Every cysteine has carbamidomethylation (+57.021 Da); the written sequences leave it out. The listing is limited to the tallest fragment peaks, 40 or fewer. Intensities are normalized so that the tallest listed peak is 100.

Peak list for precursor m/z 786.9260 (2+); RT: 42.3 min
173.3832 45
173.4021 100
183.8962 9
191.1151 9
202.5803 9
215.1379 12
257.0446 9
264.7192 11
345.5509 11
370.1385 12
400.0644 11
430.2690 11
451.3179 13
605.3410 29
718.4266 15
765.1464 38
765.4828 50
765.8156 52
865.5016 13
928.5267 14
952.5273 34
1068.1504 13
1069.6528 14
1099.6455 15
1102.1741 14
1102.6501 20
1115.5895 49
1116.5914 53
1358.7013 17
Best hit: LTSGVYSFLPLGYR 90%
Modifications: none
Molecular formula: C75H113N17O20
Monoisotopic mass: 1571.8348 Da
Error: +1.7 ppm
Bond coverage: 6 of 13
Species: Ferrimicrobium acidiphilum
Residues whose order the peaks leave open: L1-T2, S3-V5, P10-R14
Identified fragments: y9 isotope (1116.5914), y9 (1115.5895), y8 (952.5273), y5 (605.3410), y12 (1358.7013), y6 (718.4266), y7 (865.5016), b2 (215.1379)

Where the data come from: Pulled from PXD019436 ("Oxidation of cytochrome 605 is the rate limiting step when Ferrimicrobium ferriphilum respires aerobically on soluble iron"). Origin (species): Ferrimicrobium acidiphilum DSM 19497. Sample details: run type: fraction series; strain: DSM 19497; material: cells; fraction: basic reverse phase fraction 06. The peptides result from digestion with trypsin. Instrument and fragmentation method: Orbitrap Fusion, HCD.